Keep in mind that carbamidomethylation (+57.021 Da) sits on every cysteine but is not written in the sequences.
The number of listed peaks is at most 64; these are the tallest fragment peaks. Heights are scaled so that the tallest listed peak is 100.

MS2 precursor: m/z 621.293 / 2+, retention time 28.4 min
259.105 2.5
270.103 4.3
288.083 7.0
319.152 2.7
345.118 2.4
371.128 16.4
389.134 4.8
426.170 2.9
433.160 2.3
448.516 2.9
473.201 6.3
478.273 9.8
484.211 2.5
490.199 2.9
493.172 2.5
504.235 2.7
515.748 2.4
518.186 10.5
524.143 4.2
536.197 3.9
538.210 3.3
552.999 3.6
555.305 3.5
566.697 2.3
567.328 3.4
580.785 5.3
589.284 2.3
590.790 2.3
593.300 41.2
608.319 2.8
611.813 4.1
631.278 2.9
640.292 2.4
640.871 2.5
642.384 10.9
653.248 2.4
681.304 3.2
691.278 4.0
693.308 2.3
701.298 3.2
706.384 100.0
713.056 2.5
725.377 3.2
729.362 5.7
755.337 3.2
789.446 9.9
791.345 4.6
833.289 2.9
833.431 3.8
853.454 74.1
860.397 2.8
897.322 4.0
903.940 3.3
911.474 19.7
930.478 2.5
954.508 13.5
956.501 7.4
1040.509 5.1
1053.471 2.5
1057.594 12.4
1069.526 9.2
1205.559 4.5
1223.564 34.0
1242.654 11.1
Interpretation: GDDTFLDIM(ox)AK (99%)
Elemental formula: C53H84N12O20S
Explained intensity: 56%
Bonds covered: 6 of 10
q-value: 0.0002
Peak labels: 478.27 = y4; 593.30 = y5; 706.38 = y6; 853.45 = y7; 954.51 = y8; 1069.53 = y9; 288.08 = b3; 389.13 = b4; 536.20 = b5; 642.38 = y6-CH4SO; 371.13 = b4-H2O; 518.19 = b5-H2O; 631.28 = b6-H2O

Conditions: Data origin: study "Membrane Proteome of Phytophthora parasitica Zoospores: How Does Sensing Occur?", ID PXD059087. Organism(s): Phytophthora nicotianae. Experimental condition: material: zoospore flagella membrane fraction; time: zoospore stage; medium: V8 liquid medium, then 2% water agar for 7 days, zoospores released in water; extract: membrane-enriched (Mem-PER), SDS-PAGE gel band in-gel tryptic digest. For digestion, trypsin was used. Recorded on timsTOF Pro.